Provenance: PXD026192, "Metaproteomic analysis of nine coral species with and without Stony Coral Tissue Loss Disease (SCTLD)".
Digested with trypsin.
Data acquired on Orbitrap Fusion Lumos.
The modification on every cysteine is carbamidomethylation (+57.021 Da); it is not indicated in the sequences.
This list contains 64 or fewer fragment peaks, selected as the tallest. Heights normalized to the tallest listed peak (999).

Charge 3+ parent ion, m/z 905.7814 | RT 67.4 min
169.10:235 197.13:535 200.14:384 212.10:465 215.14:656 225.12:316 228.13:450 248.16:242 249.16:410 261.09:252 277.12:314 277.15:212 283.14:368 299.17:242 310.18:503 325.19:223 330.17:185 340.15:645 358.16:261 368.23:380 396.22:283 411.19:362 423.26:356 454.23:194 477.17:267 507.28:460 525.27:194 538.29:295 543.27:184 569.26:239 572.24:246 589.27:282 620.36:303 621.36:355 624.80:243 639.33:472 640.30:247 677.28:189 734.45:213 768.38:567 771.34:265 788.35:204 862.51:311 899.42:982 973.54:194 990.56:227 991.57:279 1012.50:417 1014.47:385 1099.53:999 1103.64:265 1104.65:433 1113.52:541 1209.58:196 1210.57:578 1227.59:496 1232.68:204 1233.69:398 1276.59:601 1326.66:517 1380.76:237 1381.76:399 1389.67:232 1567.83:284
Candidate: unassigned
Neutral mass: 2714.322 Da